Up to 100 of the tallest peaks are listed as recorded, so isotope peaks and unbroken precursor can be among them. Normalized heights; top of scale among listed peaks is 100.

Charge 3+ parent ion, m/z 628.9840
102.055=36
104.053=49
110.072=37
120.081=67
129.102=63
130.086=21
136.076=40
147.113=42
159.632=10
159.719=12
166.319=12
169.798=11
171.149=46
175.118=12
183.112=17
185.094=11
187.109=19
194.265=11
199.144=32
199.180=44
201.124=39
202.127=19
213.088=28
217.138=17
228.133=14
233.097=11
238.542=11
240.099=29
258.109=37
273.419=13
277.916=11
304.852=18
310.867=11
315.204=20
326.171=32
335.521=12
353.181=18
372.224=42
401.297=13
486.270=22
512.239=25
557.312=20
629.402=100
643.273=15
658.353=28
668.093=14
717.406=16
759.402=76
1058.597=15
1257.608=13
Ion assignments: y1 +K = 147.113 | y3 +PA = 315.204 | y4 +G = 372.224 | y5 +N = 486.270 | y7 +TA = 658.353 | y8 +T = 759.402 | b2 +EQ = 258.109 | y1-H2O = 129.102 | y1-NH3 = 130.086 | y2-NH3 = 201.124 | b2-H2O = 240.099 | b3-H2O = 353.181 | a1 = 102.055 | LPD internal = 326.171 | PDIGE internal = 512.239 | PDIGEM internal = 643.273 | immonium M = 104.053
Best candidate: EQLPDIGEMITTANGPAK (probable)
Elemental formula: C80H133N21O29S | Explained intensity: 45% | Cleavages seen: 7 of 17 | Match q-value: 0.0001 | From protein: Stage 0 sporulation protein YaaT (yaaT, P37541) | Protein positions: 217-234 | Precursor neutral mass: 1883.930 Da

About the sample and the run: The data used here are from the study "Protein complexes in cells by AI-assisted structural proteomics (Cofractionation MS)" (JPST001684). Taxon: Bacillus subtilis subsp. subtilis str. 168. Sample conditions: strain: 168. Digestion enzyme: trypsin. The instrument used was Q Exactive.